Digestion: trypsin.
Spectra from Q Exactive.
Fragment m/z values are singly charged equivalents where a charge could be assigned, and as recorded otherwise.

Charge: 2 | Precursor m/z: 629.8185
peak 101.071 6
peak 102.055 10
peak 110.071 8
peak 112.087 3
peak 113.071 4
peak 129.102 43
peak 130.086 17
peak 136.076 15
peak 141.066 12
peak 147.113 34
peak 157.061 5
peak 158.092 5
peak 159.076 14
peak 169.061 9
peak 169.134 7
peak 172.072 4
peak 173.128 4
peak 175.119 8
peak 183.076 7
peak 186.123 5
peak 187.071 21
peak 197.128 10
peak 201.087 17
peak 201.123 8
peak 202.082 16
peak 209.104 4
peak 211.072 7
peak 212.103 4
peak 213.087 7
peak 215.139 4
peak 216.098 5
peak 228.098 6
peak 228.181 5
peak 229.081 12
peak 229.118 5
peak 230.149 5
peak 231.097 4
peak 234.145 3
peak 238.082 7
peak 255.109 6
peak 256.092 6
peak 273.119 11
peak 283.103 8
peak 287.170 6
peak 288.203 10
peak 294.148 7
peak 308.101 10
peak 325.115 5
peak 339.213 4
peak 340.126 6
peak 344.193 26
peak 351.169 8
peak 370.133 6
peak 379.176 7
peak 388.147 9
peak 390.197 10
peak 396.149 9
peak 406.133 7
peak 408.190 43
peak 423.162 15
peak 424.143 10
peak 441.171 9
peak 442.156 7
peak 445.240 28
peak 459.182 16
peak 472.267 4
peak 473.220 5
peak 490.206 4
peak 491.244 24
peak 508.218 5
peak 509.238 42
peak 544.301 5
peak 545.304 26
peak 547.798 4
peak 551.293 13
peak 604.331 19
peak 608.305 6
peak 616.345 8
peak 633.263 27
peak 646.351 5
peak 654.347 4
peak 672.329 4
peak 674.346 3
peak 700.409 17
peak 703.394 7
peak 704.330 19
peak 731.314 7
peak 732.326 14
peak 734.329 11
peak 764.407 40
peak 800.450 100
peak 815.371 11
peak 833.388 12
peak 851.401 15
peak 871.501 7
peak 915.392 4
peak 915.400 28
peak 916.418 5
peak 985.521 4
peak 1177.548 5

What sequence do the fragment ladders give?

Precursor: m/z 629.8185; charge: 2+; neutral mass: 1257.622 Da.

With water plus a proton (19.018) as the starting point, the y ladder from the C-terminus reads:
y1 147.113: +128.095 = K
y3 390.197: +243.084 = a gap that could be D + Q, or E + N, or G + W
y4 491.244: +101.047 = T
y5 604.331: +113.087 = L/I
y6 703.394: +99.063 = V
y7 800.450: +97.056 = P
y9 985.521: +185.071 = a gap that could be A + N, or G + Q
The last y ion falls 273.11 short of MH+, which corresponds to a gap that could be C(+57.02) + L/I, or S + W

The b ions, taken from the N-terminus, build up from a proton (1.007):
b ion 187.071: +186.064 = a gap that could be W, or A + D, or E + G
b ion 388.147: +201.076 = a gap that could be N + S
b ion 459.182: +71.035 = A

From b 187.071, y 985.521 and the neutral mass: 87.05 = S
From b 388.147, y 985.521 and the neutral mass: 114.03 = N

So far the sequence reads <gap 186.064>SNAPVLT<gap 243.084>K, with masses in place of the unread parts. Any L could be I.

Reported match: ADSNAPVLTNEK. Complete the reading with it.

186.064: AD, 186.064 by calculation
243.084: NE, 243.086 by calculation
The peptide's calculated mass is 1257.620 Da.

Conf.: 99%
Marked peaks: 102.055 [Imm-E], 129.102 [y1-H2O], 130.086 [y1-NH3], 147.113 [y1], 159.076 [a2], 169.061 [b2-H2O], 187.071 [b2], 255.109 [int SNA-H2O], 256.092 [b3-H2O], 273.119 [int SNA], 370.133 [b4-H2O], 388.147 [b4], 390.197 [y3], 441.171 [b5-H2O], 442.156 [b5-NH3], 459.182 [b5], 491.244 [y4], 604.331 [y5], 654.347 [int PVLTNE], 703.394 [y6], 800.450 [y7], 985.521 [y9]